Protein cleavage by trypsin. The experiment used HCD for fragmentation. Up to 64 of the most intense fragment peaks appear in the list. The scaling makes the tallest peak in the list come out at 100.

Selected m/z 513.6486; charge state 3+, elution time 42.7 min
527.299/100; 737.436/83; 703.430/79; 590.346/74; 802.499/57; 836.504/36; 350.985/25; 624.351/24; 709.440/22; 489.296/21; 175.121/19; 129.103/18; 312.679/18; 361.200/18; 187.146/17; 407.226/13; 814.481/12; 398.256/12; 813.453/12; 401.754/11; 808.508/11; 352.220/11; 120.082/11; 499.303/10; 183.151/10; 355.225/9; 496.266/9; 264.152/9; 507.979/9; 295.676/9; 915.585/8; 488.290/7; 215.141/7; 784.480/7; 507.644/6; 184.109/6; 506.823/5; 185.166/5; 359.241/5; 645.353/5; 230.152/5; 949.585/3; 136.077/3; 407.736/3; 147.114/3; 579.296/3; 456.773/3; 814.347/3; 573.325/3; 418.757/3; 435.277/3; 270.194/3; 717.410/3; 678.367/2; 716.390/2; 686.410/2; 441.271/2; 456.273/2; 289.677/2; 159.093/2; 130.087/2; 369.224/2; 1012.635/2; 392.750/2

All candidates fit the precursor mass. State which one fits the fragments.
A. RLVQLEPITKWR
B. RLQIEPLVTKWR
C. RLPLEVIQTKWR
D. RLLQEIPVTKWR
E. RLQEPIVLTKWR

(E)
Matched b and y ions by option: 11 for A, 12 for B, 7 for C, 7 for D and 23 for E.

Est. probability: 0.99
Peaks accounted for: 159.093: imm(W) | 175.121: y1 | 187.146: int(LT-CO) | 215.141: int(LT) | 230.152: int(TK) | 264.152: b4^2 | 270.194: b2 | 295.676: y4^2 | 312.679: b5^2 | 352.220: y5^2 | 361.200: y2 | 369.224: b6^2 | 392.750: y6-H2O^2 | 398.256: b3 | 401.754: y6^2 | 418.757: b7^2 | 489.296: y3 | 499.303: a4 | 506.823: y8^2 | 507.644: parent-H2O^3 | 507.979: parent-H2O^3 13C | 527.299: b4 | 573.325: y4-NH3 | 590.346: y4 | 624.351: b5 | 686.410: y5-NH3 | 703.430: y5 | 709.440: a6 | 737.436: b6 | 802.499: y6 | 808.508: a7 | 836.504: b7 | 915.585: y7 | 949.585: b8 | 1012.635: y8